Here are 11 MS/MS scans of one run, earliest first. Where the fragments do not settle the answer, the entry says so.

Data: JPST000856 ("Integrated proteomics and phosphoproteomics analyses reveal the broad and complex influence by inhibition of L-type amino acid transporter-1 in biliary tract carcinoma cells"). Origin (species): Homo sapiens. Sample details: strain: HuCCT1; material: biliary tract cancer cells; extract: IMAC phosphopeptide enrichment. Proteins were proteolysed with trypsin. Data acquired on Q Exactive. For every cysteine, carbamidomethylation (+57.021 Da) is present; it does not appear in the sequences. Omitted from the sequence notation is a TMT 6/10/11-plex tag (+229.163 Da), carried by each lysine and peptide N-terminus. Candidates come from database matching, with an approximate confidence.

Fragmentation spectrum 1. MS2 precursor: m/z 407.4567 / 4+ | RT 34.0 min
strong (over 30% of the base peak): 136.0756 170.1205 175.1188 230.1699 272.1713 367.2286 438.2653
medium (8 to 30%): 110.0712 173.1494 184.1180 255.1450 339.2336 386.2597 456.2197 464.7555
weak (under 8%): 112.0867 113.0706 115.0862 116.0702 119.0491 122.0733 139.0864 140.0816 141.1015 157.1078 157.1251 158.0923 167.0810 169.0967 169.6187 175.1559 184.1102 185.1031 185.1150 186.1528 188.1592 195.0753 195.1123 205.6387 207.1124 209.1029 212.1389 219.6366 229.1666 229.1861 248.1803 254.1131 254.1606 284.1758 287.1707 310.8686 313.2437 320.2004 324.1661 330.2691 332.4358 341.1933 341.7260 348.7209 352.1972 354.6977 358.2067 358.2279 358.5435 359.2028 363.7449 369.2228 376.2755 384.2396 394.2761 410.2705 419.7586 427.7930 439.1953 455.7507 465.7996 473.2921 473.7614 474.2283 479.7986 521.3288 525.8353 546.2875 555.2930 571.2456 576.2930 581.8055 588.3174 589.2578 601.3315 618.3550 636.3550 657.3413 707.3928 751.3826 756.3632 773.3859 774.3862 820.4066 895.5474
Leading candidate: HAYKDDS[Phospho]PR
Assignment confidence: almost certain
Assignments:
mz,ion
110.0712,H immonium
112.0867,R-NH3 immonium
136.0756,Y immonium
157.1078,y1-H2O
158.0923,y1-NH3
175.1188,y1
184.1180,b1++
219.6366,b2++
230.1699,intact tag
254.1606,y2-H2O
255.1450,y2-NH3
272.1713,y2
320.2004,b4+++
339.2336,a1
341.1933,y3-H3PO4
358.5435,b5+++
367.2286,b1
410.2705,a2
438.2653,b2
456.2197,y4-H3PO4
464.7555,y6-H3PO4++
473.2921,int KD
479.7986,b4++
521.3288,int YK
546.2875,y7-H3PO4++
571.2456,y5-H3PO4
581.8055,y8-H3PO4++
588.3174,int KDD
601.3315,b3
636.3550,int YKD
707.3928,int AYKD
751.3826,int YKDD

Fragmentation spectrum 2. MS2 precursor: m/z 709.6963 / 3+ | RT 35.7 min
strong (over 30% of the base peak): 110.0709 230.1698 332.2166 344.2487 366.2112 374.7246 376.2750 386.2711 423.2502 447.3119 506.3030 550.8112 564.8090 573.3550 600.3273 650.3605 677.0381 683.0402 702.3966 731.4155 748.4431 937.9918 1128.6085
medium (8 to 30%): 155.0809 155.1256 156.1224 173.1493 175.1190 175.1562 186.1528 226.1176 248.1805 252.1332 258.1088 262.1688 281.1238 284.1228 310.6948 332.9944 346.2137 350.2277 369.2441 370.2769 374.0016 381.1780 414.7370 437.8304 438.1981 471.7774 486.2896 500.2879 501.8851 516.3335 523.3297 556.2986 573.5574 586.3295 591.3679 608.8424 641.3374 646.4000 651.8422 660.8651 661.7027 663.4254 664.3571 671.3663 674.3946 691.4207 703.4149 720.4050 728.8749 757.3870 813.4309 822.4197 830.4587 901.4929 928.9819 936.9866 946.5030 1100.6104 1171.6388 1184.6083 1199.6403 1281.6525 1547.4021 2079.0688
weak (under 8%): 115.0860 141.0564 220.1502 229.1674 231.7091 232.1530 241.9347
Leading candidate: RHPAGPPGEAQEGS[Phospho]AK
Assignment confidence: almost certain
Assignments:
mz,ion
110.0709,H immonium
155.0809,int GP
226.1176,int PAG
230.1698,intact tag
252.1332,int GPP
258.1088,int QE
262.1688,b2++
284.1228,int PGE
310.6948,b3++
346.2137,b4++
366.2112,b5-NH3++
374.7246,b5++
376.2750,y1
381.1780,int PPGE
386.2711,b1
414.7370,b6-NH3++
423.2502,b6++
447.3119,y2
471.7774,b7++
500.2879,b8++
506.3030,b2-NH3
516.3335,y3-H3PO4
523.3297,b2
556.2986,b9-NH3++
564.8090,b9++
573.3550,y4-H3PO4
600.3273,b10++
641.3374,y11-H3PO4++
663.4254,a4
664.3571,b11++
674.3946,b4-NH3
677.0381,parent-H3PO4+++
691.4207,b4
702.3966,y5-H3PO4
728.8749,b12++
731.4155,b5-NH3
748.4431,b5
757.3870,b13++
822.4197,y15-H3PO4++
830.4587,y6-H3PO4
901.4929,y7-H3PO4
1100.6104,a9
1128.6085,b9
1184.6083,y10-H3PO4
1199.6403,b10
1281.6525,y11-H3PO4

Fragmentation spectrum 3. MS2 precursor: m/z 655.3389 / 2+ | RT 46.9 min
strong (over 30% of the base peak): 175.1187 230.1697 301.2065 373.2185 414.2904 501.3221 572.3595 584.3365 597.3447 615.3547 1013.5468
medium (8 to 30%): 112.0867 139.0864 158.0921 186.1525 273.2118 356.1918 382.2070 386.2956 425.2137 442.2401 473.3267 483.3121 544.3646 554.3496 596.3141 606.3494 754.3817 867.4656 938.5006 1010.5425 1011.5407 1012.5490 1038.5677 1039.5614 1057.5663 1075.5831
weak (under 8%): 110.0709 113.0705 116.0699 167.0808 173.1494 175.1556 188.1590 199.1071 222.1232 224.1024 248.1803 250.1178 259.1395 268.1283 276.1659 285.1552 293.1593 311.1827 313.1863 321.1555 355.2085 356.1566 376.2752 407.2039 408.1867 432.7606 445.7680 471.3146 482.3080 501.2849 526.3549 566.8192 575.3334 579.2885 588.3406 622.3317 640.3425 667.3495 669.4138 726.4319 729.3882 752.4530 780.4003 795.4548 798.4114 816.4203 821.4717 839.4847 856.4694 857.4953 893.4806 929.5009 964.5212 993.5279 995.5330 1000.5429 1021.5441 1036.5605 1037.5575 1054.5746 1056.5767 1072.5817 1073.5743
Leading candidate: AISAPTS[Phospho]PTR
Assignment confidence: highly likely
Assignments:
mz,ion
112.0867,R-NH3 immonium
158.0921,y1-NH3
175.1187,y1
230.1697,intact tag
259.1395,y2-NH3
273.2118,a1
276.1659,y2
301.2065,b1
355.2085,y3-H2O
356.1918,y3-NH3
373.2185,y3
386.2956,a2
414.2904,b2
442.2401,y4-H3PO4
473.3267,a3
483.3121,b3-H2O
501.3221,b3
544.3646,a4
554.3496,b4-H2O
572.3595,b4
606.3494,parent-H3PO4++
640.3425,y6-H3PO4
669.4138,b5
752.4530,b6-H2O
798.4114,y8-H3PO4
839.4847,b7-H3PO4

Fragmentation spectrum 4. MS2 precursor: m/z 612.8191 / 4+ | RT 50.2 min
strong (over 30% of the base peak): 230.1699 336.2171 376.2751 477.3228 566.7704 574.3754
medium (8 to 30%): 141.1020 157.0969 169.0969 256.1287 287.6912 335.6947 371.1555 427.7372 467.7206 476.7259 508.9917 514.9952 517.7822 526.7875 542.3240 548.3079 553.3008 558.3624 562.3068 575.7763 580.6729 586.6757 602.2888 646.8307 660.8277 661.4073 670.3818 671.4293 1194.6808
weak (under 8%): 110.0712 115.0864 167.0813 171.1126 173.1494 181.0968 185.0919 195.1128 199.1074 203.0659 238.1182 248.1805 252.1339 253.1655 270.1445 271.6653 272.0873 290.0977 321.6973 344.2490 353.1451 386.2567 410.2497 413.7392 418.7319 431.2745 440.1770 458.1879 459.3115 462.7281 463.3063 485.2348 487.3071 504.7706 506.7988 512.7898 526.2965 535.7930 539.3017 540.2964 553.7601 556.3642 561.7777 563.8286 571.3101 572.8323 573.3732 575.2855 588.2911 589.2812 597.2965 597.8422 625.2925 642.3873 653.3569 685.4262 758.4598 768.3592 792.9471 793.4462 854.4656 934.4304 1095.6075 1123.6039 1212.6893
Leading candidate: RSS[Phospho]QPSPTAVPASDSPPTK
Assignment confidence: about even
Competing matches: RS[Phospho]SQPSPTAVPASDSPPTK (about even)
Localization is not certain.
Assignments for the leading candidate:
mz,ion
141.1020,int PA-CO
157.0969,int PS-CO
167.0813,int PS-H2O
169.0969,int PA
171.1126,int AV
181.0968,int PT-H2O
185.0919,int PS
195.1128,int PP
199.1074,int PT
203.0659,int SD
230.1699,intact tag
238.1182,int PAS-H2O
252.1339,int PTA-H2O
256.1287,int PAS
270.1445,int PTA
271.6653,b3-H3PO4++
272.0873,int SDS-H2O
287.6912,y3++
290.0977,int SDS
335.6947,b4-H3PO4++
336.2171,y4++
371.1555,int PASD
376.2751,y1
427.7372,b6-H3PO4++
458.1879,int PASDS
459.3115,y2-H2O
467.7206,b6-H2O++
476.7259,b6++
477.3228,y2
526.7875,b8-H3PO4++
542.3240,b3-H3PO4
553.3008,int PSPTAV
556.3642,y3-H2O
562.3068,b9-H3PO4++
566.7704,b8-H2O++
574.3754,y3
575.7763,b8++
602.2888,b9-H2O++
660.8277,b10++
670.3818,b4-H3PO4
671.4293,y4
758.4598,y5
768.3592,b4
854.4656,b6-H3PO4
934.4304,b6-H2O
1123.6039,b9-H3PO4

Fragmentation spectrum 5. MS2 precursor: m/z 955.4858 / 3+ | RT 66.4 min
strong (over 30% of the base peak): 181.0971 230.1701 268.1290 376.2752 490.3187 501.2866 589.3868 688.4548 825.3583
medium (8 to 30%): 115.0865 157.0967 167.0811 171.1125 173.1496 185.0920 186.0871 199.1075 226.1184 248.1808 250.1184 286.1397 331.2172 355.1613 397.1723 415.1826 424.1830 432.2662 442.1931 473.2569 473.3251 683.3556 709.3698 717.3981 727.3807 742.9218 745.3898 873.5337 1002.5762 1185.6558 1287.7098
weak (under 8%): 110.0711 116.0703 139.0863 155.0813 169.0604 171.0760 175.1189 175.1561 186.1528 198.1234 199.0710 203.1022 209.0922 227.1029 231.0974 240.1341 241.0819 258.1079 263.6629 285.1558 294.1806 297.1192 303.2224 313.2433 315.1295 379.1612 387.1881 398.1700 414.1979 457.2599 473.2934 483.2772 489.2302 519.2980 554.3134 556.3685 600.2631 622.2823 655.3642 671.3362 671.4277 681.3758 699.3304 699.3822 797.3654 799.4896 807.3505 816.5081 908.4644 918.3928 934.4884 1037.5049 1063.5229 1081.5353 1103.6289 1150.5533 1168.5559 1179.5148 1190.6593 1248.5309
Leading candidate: TTS[Phospho]PEPQESPTLPSTEGQVVNK
Assignment confidence: almost certain
Assignments:
mz,ion
230.1701,intact tag
268.1290,int SPT-H2O
285.1558,int GQV
286.1397,int SPT
297.1192,int EGQ-H2O
303.2224,a1
315.1295,int EGQ
331.2172,b1
355.1613,int EPQ
376.2752,y1
414.1979,int EGQV
415.1826,int ESPT
432.2662,b2
442.1931,int PQES
473.2934,y2-NH3
490.3187,y2
501.2866,b3-H3PO4
589.3868,y3
600.2631,int PSTEGQ
671.4277,y4-NH3
688.4548,y4
727.3807,b5-H3PO4
797.3654,a5
799.4896,y5-NH3
807.3505,b5-H2O
816.5081,y5
825.3583,b5
873.5337,y6
1002.5762,y7
1081.5353,b8-H3PO4
1103.6289,y8
1179.5148,b8
1190.6593,y9
1248.5309,b9-H2O
1287.7098,y10

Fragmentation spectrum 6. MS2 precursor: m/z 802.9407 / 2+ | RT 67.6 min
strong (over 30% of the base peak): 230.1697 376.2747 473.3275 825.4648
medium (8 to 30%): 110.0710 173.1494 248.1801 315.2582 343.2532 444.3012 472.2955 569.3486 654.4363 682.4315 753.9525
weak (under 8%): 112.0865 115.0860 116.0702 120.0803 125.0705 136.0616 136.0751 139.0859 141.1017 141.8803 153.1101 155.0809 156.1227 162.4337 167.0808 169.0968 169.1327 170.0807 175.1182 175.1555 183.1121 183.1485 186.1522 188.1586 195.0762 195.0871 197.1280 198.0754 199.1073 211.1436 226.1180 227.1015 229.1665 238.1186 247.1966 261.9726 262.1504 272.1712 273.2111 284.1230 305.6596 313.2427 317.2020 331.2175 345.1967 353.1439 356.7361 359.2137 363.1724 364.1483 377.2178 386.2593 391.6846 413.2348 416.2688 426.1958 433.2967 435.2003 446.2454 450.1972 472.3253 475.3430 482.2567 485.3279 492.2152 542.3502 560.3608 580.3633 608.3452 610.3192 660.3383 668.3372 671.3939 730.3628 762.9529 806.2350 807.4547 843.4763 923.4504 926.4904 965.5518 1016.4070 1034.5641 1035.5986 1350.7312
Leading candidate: IEPIPGES[Phospho]PK
Assignment confidence: almost certain
Assignments:
mz,ion
230.1697,intact tag
284.1230,int PGE
315.2582,a1
343.2532,b1
376.2747,y1
413.2348,y6-H3PO4++
444.3012,a2
472.2955,b2
473.3275,y2
542.3502,y3-H3PO4
569.3486,b3
654.4363,a4
671.3939,y4-H3PO4
682.4315,b4
753.9525,parent-H3PO4++
825.4648,y6-H3PO4
965.5518,b7
1034.5641,b8-H3PO4
1035.5986,y8-H3PO4

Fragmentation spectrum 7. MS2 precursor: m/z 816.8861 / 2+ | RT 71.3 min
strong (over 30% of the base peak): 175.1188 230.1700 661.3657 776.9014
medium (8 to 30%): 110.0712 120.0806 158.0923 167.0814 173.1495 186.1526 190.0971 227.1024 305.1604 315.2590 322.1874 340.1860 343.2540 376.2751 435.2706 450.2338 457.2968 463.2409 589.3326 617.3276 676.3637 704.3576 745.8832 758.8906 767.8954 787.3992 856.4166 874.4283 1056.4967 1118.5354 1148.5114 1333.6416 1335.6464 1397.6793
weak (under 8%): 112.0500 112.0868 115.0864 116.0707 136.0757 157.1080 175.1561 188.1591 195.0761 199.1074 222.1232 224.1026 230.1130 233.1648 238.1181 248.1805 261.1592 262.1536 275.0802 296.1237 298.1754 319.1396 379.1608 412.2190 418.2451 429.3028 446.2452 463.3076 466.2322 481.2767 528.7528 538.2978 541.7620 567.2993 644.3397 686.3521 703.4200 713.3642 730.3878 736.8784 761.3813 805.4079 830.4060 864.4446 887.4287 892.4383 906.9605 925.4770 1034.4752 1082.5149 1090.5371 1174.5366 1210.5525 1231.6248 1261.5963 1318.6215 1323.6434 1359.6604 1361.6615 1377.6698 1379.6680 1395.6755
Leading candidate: LNCSTS[Phospho]PEIFR
Assignment confidence: almost certain
Assignments:
mz,ion
112.0868,R-NH3 immonium
120.0806,F immonium
157.1080,y1-H2O
158.0923,y1-NH3
175.1188,y1
230.1700,intact tag
305.1604,y2-NH3
315.2590,a1
322.1874,y2
340.1860,int PEI
343.2540,b1
418.2451,y3-NH3
429.3028,a2
435.2706,y3
457.2968,b2
589.3326,a3
617.3276,b3
644.3397,y5-NH3
661.3657,y5
676.3637,a4
686.3521,b4-H2O
704.3576,b4
730.3878,y6-H3PO4
767.8954,parent-H3PO4++
787.3992,b5-H2O
805.4079,b5
874.4283,b6-H3PO4

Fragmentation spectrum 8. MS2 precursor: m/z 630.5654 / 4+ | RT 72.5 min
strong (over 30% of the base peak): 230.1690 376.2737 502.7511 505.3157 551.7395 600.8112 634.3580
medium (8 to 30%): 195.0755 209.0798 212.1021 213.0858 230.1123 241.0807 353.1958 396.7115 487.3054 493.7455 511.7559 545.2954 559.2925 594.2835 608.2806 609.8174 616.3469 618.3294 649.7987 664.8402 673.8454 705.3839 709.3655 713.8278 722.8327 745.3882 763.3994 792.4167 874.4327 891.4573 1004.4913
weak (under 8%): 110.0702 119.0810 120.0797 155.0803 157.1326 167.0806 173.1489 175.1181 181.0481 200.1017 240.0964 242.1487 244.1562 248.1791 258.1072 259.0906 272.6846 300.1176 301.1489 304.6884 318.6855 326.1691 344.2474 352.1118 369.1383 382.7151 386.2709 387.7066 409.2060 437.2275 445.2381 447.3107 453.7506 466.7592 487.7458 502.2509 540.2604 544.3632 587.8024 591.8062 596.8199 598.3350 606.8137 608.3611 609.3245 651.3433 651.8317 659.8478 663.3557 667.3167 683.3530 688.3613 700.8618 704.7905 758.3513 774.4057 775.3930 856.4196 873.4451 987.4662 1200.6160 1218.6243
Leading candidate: RSYS[Phospho]SPDITQAIQEEEK
Assignment confidence: more likely than not
Competing matches: RSYSS[Phospho]PDITQAIQEEEK (less likely)
Localization is not certain.
Assignments for the leading candidate:
mz,ion
200.1017,int QA
212.1021,int TQ-H2O
213.0858,int PD
230.1123,int TQ
230.1690,intact tag
240.0964,int QE-H2O
241.0807,int EE-H2O
242.1487,int IQ
244.1562,y2-H2O++
258.1072,int QE
259.0906,int EE
300.1176,int SPD
301.1489,int TQA
318.6855,b3++
326.1691,int PDI
353.1958,b4-H3PO4++
376.2737,y1
386.2709,b1
396.7115,b5-H3PO4++
437.2275,y5-H2O++
445.2381,b6-H3PO4++
487.3054,y2-H2O
502.7511,b7-H3PO4++
505.3157,y2
551.7395,b7++
559.2925,b8-H3PO4++
608.2806,b8++
609.8174,b9-H3PO4++
616.3469,y3-H2O
634.3580,y3
649.7987,b9-H2O++
673.8454,b10-H3PO4++
705.3839,b4-H3PO4
709.3655,b11-H3PO4++
713.8278,b10-H2O++
722.8327,b10++
745.3882,y4-H2O
758.3513,b11++
763.3994,y4
792.4167,b5-H3PO4
873.4451,y5-H2O
874.4327,y5-NH3
891.4573,y5
1004.4913,b7-H3PO4
1218.6243,b9-H3PO4

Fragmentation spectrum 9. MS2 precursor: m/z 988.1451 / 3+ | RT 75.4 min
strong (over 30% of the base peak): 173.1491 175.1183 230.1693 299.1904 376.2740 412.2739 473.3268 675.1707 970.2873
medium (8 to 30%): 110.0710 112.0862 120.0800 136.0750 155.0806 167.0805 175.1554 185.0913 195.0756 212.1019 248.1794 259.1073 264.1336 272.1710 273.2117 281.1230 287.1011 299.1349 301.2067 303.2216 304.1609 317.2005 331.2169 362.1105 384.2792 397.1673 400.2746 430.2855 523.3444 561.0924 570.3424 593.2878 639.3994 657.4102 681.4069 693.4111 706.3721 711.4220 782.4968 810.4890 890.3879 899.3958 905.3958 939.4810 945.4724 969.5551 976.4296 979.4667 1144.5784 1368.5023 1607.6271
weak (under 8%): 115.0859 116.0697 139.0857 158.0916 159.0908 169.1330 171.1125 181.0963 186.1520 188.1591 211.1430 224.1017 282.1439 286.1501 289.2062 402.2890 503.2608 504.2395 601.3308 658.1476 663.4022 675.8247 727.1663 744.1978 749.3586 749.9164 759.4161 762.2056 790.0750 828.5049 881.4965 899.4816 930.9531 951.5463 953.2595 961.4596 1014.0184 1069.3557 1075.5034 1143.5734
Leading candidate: S[Phospho]PVIGSEVFLPNSNHVASGAGEAEER
Assignment confidence: highly likely
Assignments:
mz,ion
110.0710,H immonium
112.0862,R-NH3 immonium
120.0800,F immonium
158.0916,y1-NH3
175.1183,y1
230.1693,intact tag
286.1501,y2-H2O
304.1609,y2
397.1673,b1
504.2395,y4
593.2878,b3
706.3721,b4
881.4965,b7-H3PO4
905.3958,y9
961.4596,b7-H2O
976.4296,y10
979.4667,b7
1075.5034,y11

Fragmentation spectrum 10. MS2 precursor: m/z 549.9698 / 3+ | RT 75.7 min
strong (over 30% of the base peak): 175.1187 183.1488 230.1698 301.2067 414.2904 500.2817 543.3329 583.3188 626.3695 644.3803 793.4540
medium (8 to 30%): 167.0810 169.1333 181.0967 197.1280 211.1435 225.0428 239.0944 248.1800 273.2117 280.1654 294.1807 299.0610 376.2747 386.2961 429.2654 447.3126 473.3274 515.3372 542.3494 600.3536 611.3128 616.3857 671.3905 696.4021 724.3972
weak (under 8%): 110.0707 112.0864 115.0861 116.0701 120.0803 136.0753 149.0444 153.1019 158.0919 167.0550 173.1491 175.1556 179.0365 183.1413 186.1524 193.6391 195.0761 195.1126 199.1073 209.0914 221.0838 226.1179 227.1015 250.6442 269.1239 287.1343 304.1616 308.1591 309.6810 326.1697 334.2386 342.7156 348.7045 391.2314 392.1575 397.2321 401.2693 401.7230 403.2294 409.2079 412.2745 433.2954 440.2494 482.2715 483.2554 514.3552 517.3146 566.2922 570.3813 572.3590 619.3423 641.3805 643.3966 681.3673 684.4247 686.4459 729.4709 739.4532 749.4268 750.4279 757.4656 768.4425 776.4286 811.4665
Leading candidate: ALETIPIT[Phospho]PVER
Assignment confidence: almost certain
Assignments:
mz,ion
112.0864,R-NH3 immonium
158.0919,y1-NH3
169.1333,int PV-CO
175.1187,y1
183.1488,int IP-CO
197.1280,int PV
211.1435,int IP
230.1698,intact tag
250.6442,y4++
273.2117,a1
287.1343,y2-NH3
301.2067,b1
304.1616,y2
308.1591,int PVE-H2O
326.1697,int PVE
348.7045,y6-H3PO4++
386.2961,a2
392.1575,int PIT[Phospho]
397.2321,y7-H3PO4++
403.2294,y3
414.2904,b2
482.2715,y4-H2O
483.2554,y4-NH3
500.2817,y4
515.3372,a3
543.3329,b3
583.3188,y5-H3PO4
616.3857,a4
626.3695,b4-H2O
644.3803,b4
696.4021,y6-H3PO4
729.4709,a5
739.4532,b5-H2O
757.4656,b5
793.4540,y7-H3PO4

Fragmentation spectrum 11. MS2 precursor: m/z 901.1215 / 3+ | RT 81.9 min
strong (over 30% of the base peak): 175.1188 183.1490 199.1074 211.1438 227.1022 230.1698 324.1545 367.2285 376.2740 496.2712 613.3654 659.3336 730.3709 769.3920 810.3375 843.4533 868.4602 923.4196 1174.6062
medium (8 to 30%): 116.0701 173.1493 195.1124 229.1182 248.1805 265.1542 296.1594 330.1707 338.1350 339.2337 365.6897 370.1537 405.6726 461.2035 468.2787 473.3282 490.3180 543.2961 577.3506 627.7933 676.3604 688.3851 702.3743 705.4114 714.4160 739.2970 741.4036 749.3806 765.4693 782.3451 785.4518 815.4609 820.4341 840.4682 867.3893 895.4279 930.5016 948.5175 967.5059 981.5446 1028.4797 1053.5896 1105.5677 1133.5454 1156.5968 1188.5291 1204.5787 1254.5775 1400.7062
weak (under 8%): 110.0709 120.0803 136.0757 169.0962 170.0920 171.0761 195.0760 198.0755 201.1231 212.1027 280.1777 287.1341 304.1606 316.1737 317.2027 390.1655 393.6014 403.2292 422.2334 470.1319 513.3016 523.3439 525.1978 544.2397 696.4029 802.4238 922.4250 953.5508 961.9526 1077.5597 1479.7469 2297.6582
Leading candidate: HEY[Phospho]ALPLAPPEPEYATPIVER
Assignment confidence: highly likely
Assignments:
mz,ion
110.0709,H immonium
136.0757,Y immonium
175.1188,y1
230.1698,intact tag
287.1341,y2-NH3
304.1606,y2
324.1545,int PPE
339.2337,a1
367.2285,b1
370.1537,b3++
390.1655,int PEY
403.2292,y3
405.6726,b4++
461.2035,int PEYA
468.2787,a2
496.2712,b2
613.3654,y5
696.4029,y6-H2O
714.4160,y6
739.2970,b3
749.3806,y13++
782.3451,a4
785.4518,y7
810.3375,b4
868.4602,parent-H3PO4+++
895.4279,a5
923.4196,b5
930.5016,y8-H2O
948.5175,y8
1077.5597,y9
1156.5968,y10-H2O
1174.6062,y10
1400.7062,y12
1479.7469,y13-H2O